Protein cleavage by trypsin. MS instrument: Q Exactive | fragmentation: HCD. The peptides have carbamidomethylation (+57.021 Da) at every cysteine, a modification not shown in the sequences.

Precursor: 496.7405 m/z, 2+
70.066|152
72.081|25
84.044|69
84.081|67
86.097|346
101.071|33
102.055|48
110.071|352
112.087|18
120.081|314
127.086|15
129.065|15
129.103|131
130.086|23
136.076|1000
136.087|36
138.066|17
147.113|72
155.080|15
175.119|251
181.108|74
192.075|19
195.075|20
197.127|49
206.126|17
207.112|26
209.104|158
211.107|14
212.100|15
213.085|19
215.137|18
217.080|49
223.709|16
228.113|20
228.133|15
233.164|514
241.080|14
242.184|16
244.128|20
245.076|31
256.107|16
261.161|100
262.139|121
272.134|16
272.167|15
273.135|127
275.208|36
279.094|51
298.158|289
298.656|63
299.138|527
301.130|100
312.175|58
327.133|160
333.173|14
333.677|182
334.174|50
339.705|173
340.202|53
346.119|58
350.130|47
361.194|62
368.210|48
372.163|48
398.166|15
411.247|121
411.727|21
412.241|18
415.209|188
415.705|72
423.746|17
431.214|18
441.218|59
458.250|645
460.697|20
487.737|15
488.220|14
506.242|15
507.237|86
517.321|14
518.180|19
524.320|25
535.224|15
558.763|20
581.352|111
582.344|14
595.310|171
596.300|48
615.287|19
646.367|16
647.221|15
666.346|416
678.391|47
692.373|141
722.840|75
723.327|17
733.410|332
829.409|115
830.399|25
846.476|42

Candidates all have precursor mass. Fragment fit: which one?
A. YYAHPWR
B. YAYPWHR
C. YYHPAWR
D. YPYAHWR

A, sequence YYAHPWR. In terms of matched b and y ions, the counts are 12 for A, 7 for B, 7 for C and 4 for D.

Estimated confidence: near certain
Annotated peaks: {"Imm-P": 70.066, "Imm-H": 110.071, "Imm-R-NH3": 112.087, "Imm-Y": 136.076, "y1+": 175.119, "internal AH-CO": 181.108, "internal AH": 209.104, "y4++": 298.158, "a2+": 299.138, "b2+": 327.133, "y5++": 333.677, "y2+": 361.194, "internal YAH": 372.163, "b3+": 398.166, "y6++": 415.209, "y3+": 458.250, "parent-H2O++": 487.737, "a4+": 507.237, "b4+": 535.224, "y4+": 595.310, "y5+": 666.346, "y6+": 829.409}